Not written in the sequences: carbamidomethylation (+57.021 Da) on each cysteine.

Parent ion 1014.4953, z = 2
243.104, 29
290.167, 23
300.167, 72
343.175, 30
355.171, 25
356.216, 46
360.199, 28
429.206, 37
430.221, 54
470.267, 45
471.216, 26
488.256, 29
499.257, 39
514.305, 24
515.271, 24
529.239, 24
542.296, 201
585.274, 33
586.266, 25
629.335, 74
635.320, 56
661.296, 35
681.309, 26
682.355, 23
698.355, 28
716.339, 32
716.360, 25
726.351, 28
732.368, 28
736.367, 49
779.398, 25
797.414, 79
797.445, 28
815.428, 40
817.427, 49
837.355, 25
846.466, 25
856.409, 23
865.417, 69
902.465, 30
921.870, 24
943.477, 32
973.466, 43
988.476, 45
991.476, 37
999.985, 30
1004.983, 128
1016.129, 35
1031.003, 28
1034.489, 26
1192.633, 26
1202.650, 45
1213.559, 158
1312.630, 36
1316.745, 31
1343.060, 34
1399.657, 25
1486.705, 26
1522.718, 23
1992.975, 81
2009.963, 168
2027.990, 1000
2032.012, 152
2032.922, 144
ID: WLEISSVSNFETFQANR [0.99]
Calculated mass: 2026.9749 Da
Matched intensity: 55%
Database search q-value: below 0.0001
Measured neutral mass: 2026.976 Da
Residues the ladder does not order: W1-L2, N9-F10, A15-R17
What each peak is:
precursor 2027.990
b4 542.296
y10 1213.559
b7-H2O 797.414
b5 629.335
b2 300.167
y7 865.417
y5 635.320
y6 736.367
internal LEI 356.216
b7 815.428
b3 429.206
y11 1312.630
y3-NH3 343.175
b8 902.465
y4 488.256
b6-H2O 698.355
y3 360.199
y13 1486.705
y12 1399.657
b6 716.360
a4 514.305
y15-NH3²⁺ 856.409
b13-H2O 1522.718

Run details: Material from Flavobacterium johnsoniae was analysed. Proteolysis was carried out with trypsin. Instrument: timsTOF Pro.